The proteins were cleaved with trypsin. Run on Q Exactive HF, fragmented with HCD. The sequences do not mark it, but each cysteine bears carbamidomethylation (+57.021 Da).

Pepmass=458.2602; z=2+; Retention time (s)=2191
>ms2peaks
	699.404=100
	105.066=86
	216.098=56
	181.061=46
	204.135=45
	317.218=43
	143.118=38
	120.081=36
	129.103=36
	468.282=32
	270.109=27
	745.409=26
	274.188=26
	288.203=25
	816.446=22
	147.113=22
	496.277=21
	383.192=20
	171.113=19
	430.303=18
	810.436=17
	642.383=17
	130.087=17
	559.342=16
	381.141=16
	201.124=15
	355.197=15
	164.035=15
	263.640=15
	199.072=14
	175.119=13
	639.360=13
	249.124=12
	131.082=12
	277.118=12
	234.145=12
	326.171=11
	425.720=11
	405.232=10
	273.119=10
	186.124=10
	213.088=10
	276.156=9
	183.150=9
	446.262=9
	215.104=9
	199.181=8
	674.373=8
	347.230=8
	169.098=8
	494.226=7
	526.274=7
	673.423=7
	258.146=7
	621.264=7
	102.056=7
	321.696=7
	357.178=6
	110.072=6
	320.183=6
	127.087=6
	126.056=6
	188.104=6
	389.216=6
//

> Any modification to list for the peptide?
No, nothing to report.

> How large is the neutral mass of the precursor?
Neutral mass = 2 × (m/z − 1.00728) = 914.506 Da.

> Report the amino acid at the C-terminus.
K = lysine.

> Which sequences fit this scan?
{"VAADIGLEK": "confident, 99%"}

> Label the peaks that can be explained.
| m/z | ion |
|---|---|
| 147.11 | y1+ |
| 276.16 | y2+ |
| 446.26 | y4+ |
| 559.34 | y5+ |
| 674.37 | y6+ |
| 745.41 | y7+ |
| 816.45 | y8+ |
| 171.11 | b2+ |
| 357.18 | b4+ |
| 129.10 | y1-H2O+ |
| 130.09 | y1-NH3+ |
| 258.15 | y2-H2O+ |
| 143.12 | a2+ |
| 102.06 | imm. E |

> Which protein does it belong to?
Prolycopene isomerase, chloroplastic (CRTISO, Q9M9Y8, Arabidopsis thaliana), residues 567 to 575; it is shared, with other genes numbering 2.

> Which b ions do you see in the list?
b2 and b4.

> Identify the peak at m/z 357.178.
The annotation at m/z 357.178 is b4+, which stands for the first 4 residues (VAAD), charge 1+.

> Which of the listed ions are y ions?
y1, y2, y4, y5, y6, y7 and y8.